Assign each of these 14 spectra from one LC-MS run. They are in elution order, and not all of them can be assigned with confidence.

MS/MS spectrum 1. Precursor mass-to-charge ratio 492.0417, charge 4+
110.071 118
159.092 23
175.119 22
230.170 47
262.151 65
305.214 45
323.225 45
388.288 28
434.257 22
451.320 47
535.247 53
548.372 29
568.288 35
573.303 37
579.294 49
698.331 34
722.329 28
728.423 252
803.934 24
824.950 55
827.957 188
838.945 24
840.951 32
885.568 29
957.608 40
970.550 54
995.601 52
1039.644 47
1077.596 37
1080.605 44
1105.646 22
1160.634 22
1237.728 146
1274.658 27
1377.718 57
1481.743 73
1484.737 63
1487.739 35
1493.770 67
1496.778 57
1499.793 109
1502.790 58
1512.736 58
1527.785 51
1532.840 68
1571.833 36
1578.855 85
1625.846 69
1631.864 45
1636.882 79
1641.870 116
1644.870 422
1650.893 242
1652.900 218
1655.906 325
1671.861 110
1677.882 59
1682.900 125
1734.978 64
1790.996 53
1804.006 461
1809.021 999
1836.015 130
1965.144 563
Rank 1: no confident match
Neutral mass: 1964.138 Da

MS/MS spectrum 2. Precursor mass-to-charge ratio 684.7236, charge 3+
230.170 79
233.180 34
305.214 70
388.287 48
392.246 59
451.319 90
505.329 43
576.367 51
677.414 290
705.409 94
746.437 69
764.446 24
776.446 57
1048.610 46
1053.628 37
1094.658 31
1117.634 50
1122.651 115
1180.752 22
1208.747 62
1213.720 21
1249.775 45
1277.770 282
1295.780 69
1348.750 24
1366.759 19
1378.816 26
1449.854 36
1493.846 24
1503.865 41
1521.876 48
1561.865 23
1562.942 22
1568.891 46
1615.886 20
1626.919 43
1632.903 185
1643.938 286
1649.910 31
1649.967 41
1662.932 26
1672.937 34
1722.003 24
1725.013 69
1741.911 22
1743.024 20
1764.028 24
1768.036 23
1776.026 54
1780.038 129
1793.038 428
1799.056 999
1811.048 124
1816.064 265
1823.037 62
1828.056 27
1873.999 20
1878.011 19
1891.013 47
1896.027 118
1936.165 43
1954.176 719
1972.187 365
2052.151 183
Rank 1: [+304.2071]-SLAEAK[+304.2071]S[+79.9663]PEK[+304.2071] [very high]
Monoisotopic mass: 2051.1486 Da
Intensity explained: 24%
Cleavages seen: 8 of 9
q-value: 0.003
Neutral mass: 2051.149 Da
Peaks accounted for:
y1	451.319
y3	677.414
b1	392.246
b2	505.329
b3	576.367
b4	705.409
b5	776.446
b6	1208.747
y4-98	746.437
y6-98	1249.775
y7-98	1378.816
y8-98	1449.854
y9-98	1562.942
b7-98	1277.770
b9-98	1503.865
a6	1180.752
p	2052.151
intact tag	305.214

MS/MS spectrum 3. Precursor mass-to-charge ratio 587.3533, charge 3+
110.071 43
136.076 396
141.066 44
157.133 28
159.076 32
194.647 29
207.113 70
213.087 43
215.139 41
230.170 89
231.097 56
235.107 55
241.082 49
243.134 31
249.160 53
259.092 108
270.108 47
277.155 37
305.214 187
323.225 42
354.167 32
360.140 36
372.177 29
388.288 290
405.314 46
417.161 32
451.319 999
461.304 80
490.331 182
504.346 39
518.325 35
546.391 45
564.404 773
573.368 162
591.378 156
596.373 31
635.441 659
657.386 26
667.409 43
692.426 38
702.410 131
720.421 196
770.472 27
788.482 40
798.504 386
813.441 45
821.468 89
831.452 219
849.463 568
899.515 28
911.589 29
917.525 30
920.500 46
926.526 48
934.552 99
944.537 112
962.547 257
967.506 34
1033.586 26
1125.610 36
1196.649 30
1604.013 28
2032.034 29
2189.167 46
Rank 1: K[+304.2071]GTEELYAIK[+304.2071] [very high]
Monoisotopic mass: 1759.0377 Da
Intensity explained: 84%
Cleavages seen: 8 of 9
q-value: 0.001
Neutral mass: 1759.038 Da
Peaks accounted for:
y1	451.319
y2	564.404
y3	635.441
y4	798.504
y5	911.589
b2	490.331
b3	591.378
b4	720.421
b5	849.463
b6	962.547
b7	1125.610
b8	1196.649
y2-18	546.391
b3-18	573.368
b4-18	702.410
b5-18	831.452
b6-18	944.537
a1	405.314
a4	692.426
a5	821.468
a6	934.552
int GT-18	141.066
int GT	159.076
int YA-28	207.113
int TE-18	213.087
int EL-28	215.139
int TE	231.097
int YA	235.107
int EE-18	241.082
int EL	243.134
int LY-28	249.160
int EE	259.092
int LY	277.155
int EEL-18	354.167
int TEE	360.140
int EEL	372.177
int GTEE	417.161
imm Y	136.076
intact tag	305.214

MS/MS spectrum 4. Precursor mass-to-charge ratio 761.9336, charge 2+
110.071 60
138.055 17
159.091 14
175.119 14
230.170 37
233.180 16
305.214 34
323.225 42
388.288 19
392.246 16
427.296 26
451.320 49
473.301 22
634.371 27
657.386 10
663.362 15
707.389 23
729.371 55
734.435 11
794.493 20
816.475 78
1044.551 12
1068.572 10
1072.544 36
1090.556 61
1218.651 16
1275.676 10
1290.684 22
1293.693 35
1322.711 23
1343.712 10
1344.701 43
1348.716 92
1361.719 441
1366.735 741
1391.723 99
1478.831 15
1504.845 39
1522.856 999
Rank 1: [+304.2071]-SLSDTIEK[+304.2071], carrying a sodium ion in place of a proton (+21.982 Da) at an undetermined site [very low]
Neutral mass: 1521.853 Da
Peaks accounted for:
y1	451.320
y4	816.475
b1	392.246
b4	707.389
b7	1072.544
a7	1044.551
p	1522.856
intact tag	305.214

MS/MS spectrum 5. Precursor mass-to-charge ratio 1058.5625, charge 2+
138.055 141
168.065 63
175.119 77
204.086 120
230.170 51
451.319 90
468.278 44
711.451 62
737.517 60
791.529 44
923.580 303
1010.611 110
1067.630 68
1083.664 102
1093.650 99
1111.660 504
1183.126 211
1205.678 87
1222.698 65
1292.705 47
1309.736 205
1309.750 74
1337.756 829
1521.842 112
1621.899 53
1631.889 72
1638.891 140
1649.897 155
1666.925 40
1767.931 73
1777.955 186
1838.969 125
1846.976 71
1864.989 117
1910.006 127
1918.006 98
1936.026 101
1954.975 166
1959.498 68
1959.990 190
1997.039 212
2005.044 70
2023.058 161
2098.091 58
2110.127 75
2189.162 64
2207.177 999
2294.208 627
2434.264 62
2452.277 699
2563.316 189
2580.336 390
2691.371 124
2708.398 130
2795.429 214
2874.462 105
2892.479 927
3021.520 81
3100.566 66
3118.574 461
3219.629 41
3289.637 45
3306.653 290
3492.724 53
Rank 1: [+304.2071]-YSYTSTSDDNLLK[+304.2071] with an M+1 precursor [very low]
Neutral mass: 2115.110 Da (M+1 peak)
Peaks accounted for:
y1	451.319
y4	791.529
b1	468.278

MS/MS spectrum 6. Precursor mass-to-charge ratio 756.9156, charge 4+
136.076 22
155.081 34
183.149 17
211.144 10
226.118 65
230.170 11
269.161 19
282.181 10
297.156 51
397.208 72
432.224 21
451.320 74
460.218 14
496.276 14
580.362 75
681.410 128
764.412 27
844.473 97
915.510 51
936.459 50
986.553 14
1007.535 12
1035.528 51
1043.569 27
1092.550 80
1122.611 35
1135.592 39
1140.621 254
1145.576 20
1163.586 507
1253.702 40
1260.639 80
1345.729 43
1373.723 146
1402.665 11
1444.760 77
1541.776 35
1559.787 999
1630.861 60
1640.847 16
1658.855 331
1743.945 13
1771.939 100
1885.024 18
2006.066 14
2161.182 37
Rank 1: [+304.2071]-QGHHGDVGAPIADVILPGAAYTEK[+304.2071] [very high]
Monoisotopic mass: 3023.6326 Da
Intensity explained: 97%
Cleavages seen: 19 of 23
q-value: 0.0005
Neutral mass: 3023.633 Da
Peaks accounted for:
y1	451.320
y2	580.362
y3	681.410
y4	844.473
y5	915.510
y6	986.553
y7	1043.569
y8	1140.621
y9	1253.702
b4	764.412
b6	936.459
b7	1035.528
b8	1092.550
b9	1163.586
b10	1260.639
b11	1373.723
b12	1444.760
b13	1559.787
b14	1658.855
b15	1771.939
b16	1885.024
y8-18	1122.611
b6-17^2	460.218
b9-18	1145.576
b13-18	1541.776
b14-18	1640.847
a7	1007.535
a9	1135.592
a11	1345.729
a14	1630.861
a15	1743.945
int PG	155.081
int PI-28	183.149
int PI	211.144
int GAP	226.118
int API	282.181
int PGAA	297.156
int PIAD	397.208
int PIADV	496.276
imm Y	136.076

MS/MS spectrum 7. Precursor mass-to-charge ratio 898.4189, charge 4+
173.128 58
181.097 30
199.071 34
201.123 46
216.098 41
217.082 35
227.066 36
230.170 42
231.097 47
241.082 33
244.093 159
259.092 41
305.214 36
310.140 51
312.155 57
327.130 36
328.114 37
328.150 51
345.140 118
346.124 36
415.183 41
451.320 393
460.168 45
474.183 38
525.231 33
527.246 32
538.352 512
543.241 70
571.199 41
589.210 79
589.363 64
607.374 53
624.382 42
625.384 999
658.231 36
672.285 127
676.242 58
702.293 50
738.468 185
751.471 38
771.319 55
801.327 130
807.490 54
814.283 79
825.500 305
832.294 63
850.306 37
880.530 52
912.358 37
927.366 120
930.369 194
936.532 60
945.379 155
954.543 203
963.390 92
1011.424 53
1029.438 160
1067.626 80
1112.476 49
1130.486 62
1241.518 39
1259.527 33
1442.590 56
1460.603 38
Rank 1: DQTDESSSLPTESQEEEVTENSTLESLSSK[+304.2071] [high]
Monoisotopic mass: 3589.6451 Da
Intensity explained: 75%
Cleavages seen: 14 of 29
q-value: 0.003
Neutral mass: 3589.646 Da
Peaks accounted for:
y1	451.320
y2	538.352
y3	625.384
y4	738.468
y5	825.500
y6	954.543
y7	1067.626
b2	244.093
b3	345.140
b4	460.168
b5	589.210
b6	676.242
b8	850.306
b9	963.390
y3-18	607.374
y5-18	807.490
y6-18	936.532
b2-17	227.066
b3-18	327.130
b3-17	328.114
b5-18	571.199
b6-18	658.231
b8-18	832.294
b9-18	945.379
a2	216.098
int SL-28	173.128
int TD-18	199.071
int SL	201.123
int TD	217.082
int TE	231.097
int EE-18	241.082
int EE	259.092
int PTE-18	310.140
int PTE	328.150
int TDE	346.124
int PTES	415.183
int QTDE	474.183
int PTESQ	543.241
int PTESQE	672.285
intact tag	305.214

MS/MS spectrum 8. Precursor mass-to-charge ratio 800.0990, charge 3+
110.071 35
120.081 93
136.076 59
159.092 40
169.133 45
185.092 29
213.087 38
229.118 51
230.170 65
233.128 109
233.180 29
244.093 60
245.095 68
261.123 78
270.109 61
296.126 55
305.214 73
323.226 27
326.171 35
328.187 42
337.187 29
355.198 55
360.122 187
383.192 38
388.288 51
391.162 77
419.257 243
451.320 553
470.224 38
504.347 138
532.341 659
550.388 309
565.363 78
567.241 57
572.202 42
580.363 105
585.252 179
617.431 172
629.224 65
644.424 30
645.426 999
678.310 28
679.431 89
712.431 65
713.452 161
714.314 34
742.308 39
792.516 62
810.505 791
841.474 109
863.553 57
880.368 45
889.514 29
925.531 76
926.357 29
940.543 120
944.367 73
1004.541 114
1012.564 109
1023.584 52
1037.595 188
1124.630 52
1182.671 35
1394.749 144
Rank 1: [+304.2071]-NLIPM[+15.9949]DPN[+0.9840]GLSDPYVK[+304.2071] [high]; [+304.2071]-NLIP[+15.9949]MDPN[+0.9840]GLSDPYVK[+304.2071] [very low]
Same sequence; the site is what is uncertain.
Monoisotopic mass: 2397.2747 Da
Intensity explained: 77%
Cleavages seen: 12 of 15
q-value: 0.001
Neutral mass: 2397.275 Da
Peaks accounted for for the leading candidate:
y1	451.320
y2	550.388
y3	713.452
y4	810.505
y5	925.531
y6	1012.564
y8	1182.671
y10	1394.749
b1	419.257
b2	532.341
b3	645.426
b5	889.514
b6	1004.541
b6-64	940.543
b7-64	1037.595
a2	504.347
a3	617.431
int DP-28	185.092
int DP	213.087
int PY-28	233.128
int PM[+15.9949]	245.095
int PY	261.123
int PN[+0.9840]G	270.109
int PM[+15.9949]D	360.122
int PN[+0.9840]GL	383.192
int PN[+0.9840]GLS	470.224
int PM[+15.9949]DPN[+0.9840]	572.202
int PN[+0.9840]GLSD	585.252
int PM[+15.9949]DPN[+0.9840]G	629.224
imm Y	136.076
intact tag	305.214

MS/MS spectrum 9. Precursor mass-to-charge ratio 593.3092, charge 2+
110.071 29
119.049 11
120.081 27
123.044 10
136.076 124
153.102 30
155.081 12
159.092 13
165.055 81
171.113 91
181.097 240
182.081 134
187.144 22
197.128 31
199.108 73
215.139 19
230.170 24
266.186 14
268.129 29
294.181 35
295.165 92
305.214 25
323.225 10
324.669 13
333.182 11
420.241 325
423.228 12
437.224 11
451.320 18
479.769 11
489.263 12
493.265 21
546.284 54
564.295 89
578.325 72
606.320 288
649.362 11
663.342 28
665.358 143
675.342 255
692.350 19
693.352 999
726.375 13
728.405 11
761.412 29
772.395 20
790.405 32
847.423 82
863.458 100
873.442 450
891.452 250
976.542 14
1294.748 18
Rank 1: [+304.2071]-DWSPTLY [very high]
Monoisotopic mass: 1184.6038 Da
Intensity explained: 83%
Cleavages seen: 6 of 6
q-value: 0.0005
Neutral mass: 1184.604 Da
Peaks accounted for:
y1	182.081
y2	295.165
y4	493.265
b1	420.241
b2	606.320
b3	693.352
b4	790.405
b5	891.452
b3-18	675.342
b4-18	772.395
b5-18	873.442
a2	578.325
a3	665.358
a5	863.458
int PT-28	171.113
int PT-18	181.097
int TL-28	187.144
int TL-18	197.128
int PT	199.108
int TL	215.139
imm Y	136.076
imm W	159.092
intact tag	305.214

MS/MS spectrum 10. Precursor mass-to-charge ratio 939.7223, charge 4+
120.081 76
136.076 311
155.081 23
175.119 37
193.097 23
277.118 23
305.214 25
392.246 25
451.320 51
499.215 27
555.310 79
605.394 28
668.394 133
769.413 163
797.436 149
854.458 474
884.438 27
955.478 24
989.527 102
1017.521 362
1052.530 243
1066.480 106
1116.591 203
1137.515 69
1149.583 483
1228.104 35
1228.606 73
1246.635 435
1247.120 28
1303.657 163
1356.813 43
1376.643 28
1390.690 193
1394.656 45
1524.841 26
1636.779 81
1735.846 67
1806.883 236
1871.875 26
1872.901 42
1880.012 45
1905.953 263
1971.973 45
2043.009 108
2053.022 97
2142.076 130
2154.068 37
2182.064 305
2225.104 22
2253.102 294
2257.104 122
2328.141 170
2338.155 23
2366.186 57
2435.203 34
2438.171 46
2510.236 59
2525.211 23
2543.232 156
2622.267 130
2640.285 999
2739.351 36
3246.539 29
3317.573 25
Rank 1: [+304.2071]-SYIEGYVPSQADVAVFEAISGPPPADLC[+57.0215]HALR + a sodium ion in place of a proton (+21.982 Da) (site open) [high]
Neutral mass: 3754.860 Da
Peaks accounted for:
y1	175.119
y6	769.413
y7	884.438
y8	955.478
y9	1052.530
y10	1149.583
y11	1246.635
y12	1303.657
y13	1390.690
y21	2257.104
y22	2328.141
y23^2	1228.606
y24	2543.232
y25	2640.285
y26	2739.351
b1	392.246
b2	555.310
b3	668.394
b4	797.436
b5	854.458
b6	1017.521
b7	1116.591
b12	1636.779
b13	1735.846
b14	1806.883
b15	1905.953
b16	2053.022
b17	2182.064
b18	2253.102
b19	2366.186
b21	2510.236
y23-18	2438.171
y24-18	2525.211
y25-18	2622.267
b20-18	2435.203
a6	989.527
a17	2154.068
a18	2225.104
int GP	155.081
int FE	277.118
imm F	120.081
imm Y	136.076
intact tag	305.214

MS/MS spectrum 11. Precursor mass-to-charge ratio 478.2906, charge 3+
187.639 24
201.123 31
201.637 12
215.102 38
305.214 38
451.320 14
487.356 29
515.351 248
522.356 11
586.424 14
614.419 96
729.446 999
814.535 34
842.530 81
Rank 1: DLLDLLVEAK[+304.2071] [low]
Neutral mass: 1431.850 Da
Peaks accounted for:
y1	451.320
y2	522.356
a2	201.123
intact tag	305.214

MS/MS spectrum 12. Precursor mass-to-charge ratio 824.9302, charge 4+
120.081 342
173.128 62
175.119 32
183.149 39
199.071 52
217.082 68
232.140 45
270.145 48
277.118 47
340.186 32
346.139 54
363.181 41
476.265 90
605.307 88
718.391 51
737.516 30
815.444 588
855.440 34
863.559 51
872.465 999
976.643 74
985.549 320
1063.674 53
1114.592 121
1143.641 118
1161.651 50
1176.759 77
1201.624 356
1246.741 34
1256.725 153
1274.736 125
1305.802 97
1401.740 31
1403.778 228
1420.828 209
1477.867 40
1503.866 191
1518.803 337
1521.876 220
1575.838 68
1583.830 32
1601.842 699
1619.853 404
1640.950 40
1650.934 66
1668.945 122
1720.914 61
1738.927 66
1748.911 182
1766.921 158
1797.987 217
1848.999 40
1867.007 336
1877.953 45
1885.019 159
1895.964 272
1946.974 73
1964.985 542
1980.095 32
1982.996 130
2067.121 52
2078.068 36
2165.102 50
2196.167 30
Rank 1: [+304.2071]-K[+304.2071]GS[+79.9663]LSIEDTFESISELGPLELMGR [very high]
Monoisotopic mass: 3295.6908 Da
Intensity explained: 87%
Cleavages seen: 20 of 23
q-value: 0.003
Neutral mass: 3295.692 Da
Peaks accounted for:
y1	175.119
y2	232.140
y3	363.181
y4	476.265
y5	605.307
y6	718.391
y7	815.444
y8	872.465
y9	985.549
y10	1114.592
y11	1201.624
y13	1401.740
b1	737.516
b5	1161.651
b6	1274.736
b7	1403.778
b8	1518.803
b9	1619.853
b10	1766.921
b11	1895.964
b12	1982.996
y8-17	855.440
b3-98	863.559
b4-98	976.643
b5-98	1063.674
b5-18	1143.641
b6-98	1176.759
b6-18	1256.725
b7-98	1305.802
b8-98	1420.828
b9-98	1521.876
b9-18	1601.842
b10-98	1668.945
b10-18	1748.911
b11-98	1797.987
b11-18	1877.953
b12-98	1885.019
b12-18	1964.985
b13-18	2078.068
b14-18	2165.102
a6	1246.741
a10	1738.927
int DT-18	199.071
int DT	217.082
int FE	277.118
int PLE	340.186
imm F	120.081

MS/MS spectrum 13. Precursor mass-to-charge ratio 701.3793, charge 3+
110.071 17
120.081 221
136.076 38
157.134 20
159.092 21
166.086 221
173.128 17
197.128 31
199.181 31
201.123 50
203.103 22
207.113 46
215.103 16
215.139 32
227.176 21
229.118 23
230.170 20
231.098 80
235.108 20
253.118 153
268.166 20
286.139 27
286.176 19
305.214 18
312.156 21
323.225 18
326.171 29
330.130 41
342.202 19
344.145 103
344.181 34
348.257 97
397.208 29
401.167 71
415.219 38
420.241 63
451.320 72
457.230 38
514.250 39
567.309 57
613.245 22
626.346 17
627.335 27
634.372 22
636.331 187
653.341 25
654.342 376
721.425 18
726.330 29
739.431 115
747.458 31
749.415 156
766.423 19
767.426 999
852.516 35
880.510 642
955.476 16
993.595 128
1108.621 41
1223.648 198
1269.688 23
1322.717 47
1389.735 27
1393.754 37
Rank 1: [+304.2071]-DFSLILDDVAITELSF [very high]
Monoisotopic mass: 2101.1155 Da
Intensity explained: 87%
Cleavages seen: 12 of 15
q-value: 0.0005
Neutral mass: 2101.116 Da
Peaks accounted for:
y1	166.086
y2	253.118
b1	420.241
b2	567.309
b3	654.342
b4	767.426
b5	880.510
b6	993.595
b7	1108.621
b8	1223.648
b9	1322.717
b10	1393.754
y2-18	235.108
b3-18	636.331
b4-18	749.415
a3	626.346
a4	739.431
a5	852.516
int SL-28	173.128
int IT-18	197.128
int LI-28	199.181
int SL	201.123
int TE-28	203.103
int DV	215.103
int IT	215.139
int LI	227.176
int LD	229.118
int TE	231.098
int AIT-18	268.166
int DVA	286.139
int AIT	286.176
int ITE-18	326.171
int DDV	330.130
int ILD	342.202
int LDD	344.145
int ITE	344.181
int DDVA	401.167
int AITE	415.219
int ILDD	457.230
imm F	120.081
intact tag	305.214

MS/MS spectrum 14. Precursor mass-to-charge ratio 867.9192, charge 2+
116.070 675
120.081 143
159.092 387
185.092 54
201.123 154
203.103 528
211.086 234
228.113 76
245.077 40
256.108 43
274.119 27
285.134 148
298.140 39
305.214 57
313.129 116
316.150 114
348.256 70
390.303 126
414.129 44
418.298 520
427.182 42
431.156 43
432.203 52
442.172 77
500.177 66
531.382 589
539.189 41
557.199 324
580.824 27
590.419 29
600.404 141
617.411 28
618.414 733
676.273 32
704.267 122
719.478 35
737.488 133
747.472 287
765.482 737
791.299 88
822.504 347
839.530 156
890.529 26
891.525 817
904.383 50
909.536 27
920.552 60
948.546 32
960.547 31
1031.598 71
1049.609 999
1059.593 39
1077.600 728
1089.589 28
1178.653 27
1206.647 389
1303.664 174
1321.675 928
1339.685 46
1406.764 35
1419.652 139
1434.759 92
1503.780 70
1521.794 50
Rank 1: [+304.2071]-ILSFGS[+79.9663]WEDLSP [high]
Monoisotopic mass: 1733.8238 Da
Intensity explained: 72%
Cleavages seen: 8 of 11
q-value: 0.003
Neutral mass: 1733.824 Da
Peaks accounted for:
y1	116.070
y2	203.103
b1	418.298
b2	531.382
b3	618.414
b4	765.482
b5	822.504
b9	1419.652
y2-18	185.092
b3-18	600.404
b4-18	747.472
b6-98	891.525
b7-98	1077.600
b8-98	1206.647
b9-98	1321.675
b10-98	1434.759
b11-98	1521.794
a1	390.303
a3	590.419
a4	737.488
int LS	201.123
int ED	245.077
int DLS-18	298.140
int DLS	316.150
int WED	431.156
imm F	120.081
imm W	159.092
intact tag	305.214

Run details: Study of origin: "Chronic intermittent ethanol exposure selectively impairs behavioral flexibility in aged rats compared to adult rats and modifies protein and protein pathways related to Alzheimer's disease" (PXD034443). The biological source of the sample is Rattus norvegicus. Sample conditions: material: hippocampus; time: young adult (8 weeks old at start); tmt mix: ethanol gavage and water gavage rats; fraction: 24. Digestion: trypsin. MS/MS acquired on Q Exactive HF.